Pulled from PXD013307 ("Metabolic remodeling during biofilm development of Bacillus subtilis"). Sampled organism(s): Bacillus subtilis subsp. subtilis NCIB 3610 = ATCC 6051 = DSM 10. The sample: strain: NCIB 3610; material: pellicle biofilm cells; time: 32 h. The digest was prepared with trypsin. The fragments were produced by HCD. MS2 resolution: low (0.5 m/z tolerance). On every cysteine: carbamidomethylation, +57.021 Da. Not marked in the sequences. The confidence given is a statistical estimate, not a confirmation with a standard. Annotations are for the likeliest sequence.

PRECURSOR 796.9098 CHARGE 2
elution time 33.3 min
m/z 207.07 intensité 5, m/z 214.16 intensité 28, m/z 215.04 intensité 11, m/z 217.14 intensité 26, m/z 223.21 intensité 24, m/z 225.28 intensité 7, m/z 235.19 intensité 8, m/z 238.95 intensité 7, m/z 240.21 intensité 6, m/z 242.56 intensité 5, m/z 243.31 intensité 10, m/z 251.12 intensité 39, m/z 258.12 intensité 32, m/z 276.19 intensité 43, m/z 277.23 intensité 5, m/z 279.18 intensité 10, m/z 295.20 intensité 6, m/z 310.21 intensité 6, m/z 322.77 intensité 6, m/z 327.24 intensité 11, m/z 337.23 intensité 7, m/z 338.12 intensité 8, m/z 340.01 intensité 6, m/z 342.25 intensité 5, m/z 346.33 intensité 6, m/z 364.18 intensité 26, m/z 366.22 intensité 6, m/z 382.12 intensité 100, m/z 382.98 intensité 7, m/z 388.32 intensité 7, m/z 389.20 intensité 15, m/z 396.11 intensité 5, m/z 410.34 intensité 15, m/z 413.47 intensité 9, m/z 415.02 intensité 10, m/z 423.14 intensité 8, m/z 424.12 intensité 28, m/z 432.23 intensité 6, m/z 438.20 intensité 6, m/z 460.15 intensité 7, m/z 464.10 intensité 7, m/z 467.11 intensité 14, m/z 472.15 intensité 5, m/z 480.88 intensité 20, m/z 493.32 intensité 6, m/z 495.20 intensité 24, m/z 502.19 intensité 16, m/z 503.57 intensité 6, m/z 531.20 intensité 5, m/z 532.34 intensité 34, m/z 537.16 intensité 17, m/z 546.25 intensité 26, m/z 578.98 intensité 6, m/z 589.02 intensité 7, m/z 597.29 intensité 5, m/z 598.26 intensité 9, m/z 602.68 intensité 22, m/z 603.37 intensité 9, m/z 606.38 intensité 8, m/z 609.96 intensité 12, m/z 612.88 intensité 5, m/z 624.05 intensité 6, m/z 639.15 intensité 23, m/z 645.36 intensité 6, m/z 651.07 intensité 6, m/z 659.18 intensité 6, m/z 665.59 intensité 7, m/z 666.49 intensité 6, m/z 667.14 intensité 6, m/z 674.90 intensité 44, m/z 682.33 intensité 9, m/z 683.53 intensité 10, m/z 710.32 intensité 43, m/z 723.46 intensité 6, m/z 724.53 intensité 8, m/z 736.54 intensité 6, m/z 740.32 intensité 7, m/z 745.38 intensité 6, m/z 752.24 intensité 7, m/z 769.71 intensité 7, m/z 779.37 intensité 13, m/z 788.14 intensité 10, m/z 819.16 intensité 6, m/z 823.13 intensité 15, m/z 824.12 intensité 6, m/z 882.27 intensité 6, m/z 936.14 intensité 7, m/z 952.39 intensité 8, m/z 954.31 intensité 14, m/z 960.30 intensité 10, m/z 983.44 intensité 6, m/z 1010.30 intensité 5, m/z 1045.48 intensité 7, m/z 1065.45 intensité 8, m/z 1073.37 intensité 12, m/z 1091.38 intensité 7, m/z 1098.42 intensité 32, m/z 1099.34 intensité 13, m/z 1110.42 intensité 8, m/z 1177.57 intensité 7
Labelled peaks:
  276.19 y2 +EK
  389.20 y3 +I
  502.19 y4 +L
  639.15 y5 +H
  740.32 y6 +T
  983.44 y8 +EN
  1098.42 y9 +D
  674.90 y11^2 +HL
  382.12 b3 +MLH
  495.20 b4 +L
  954.31 b8
  1091.38 b9 +H
  546.25 b9^2
  602.68 b10^2 +L
  364.18 b3-H2O
  1073.37 b9-H2O
  217.14 a2
  467.11 a4
  788.14 parent-H2O^2
  382.98 b3 13C
  1099.34 y9 13C
Sequence: MLHLDENTHLIEK - tentative; else MIHLDENTHLIEK - tentative
Leucine and isoleucine cannot be told apart here.
Neutral mass: 1591.805 Da